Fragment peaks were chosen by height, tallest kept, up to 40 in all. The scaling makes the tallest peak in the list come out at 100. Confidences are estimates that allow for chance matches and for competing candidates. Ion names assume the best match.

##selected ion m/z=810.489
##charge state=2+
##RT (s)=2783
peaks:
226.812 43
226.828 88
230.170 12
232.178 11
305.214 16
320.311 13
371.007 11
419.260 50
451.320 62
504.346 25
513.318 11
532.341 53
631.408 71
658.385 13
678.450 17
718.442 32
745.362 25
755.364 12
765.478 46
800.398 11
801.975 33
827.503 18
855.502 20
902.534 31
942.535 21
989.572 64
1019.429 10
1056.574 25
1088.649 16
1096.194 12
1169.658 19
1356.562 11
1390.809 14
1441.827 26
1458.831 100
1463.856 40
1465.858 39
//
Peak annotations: 451.320 y1, 678.450 y3, 765.478 y4, 902.534 y5, 989.572 y6, 1088.649 y7, 419.260 b1, 532.341 b2, 631.408 b3, 718.442 b4, 855.502 b5, 942.535 b6, 1056.574 b7, 1169.658 b8, 504.346 a2, 827.503 a5, 801.975 p-NH3^2, 305.214 tag ion
Potential peptides:
1) (+304.21)-NLVSHSNIK(+304.21), secure
PTMs: a TMTpro tag on the N-terminus and a TMTpro tag on K9
Explained intensity: 55%
Bonds covered: 8 of 8
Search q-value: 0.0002
Protein match: Large ribosomal subunit protein bL28 (rpmB, A0A150WF15)
Residues: 15-23
Observed mass: 1618.963 Da
Order not fixed by the main ion series: none

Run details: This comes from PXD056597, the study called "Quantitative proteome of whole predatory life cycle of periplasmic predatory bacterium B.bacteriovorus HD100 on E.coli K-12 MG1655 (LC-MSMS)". The sample derives from Bdellovibrio bacteriovorus HD100. Conditions of this sample: strain: HD100 and K-12 MG1655; material: cell pellet; genotype: wild type; medium: Ca/HEPES buffer. The enzyme used for digestion was trypsin. Note that the instrument was Orbitrap Fusion Lumos.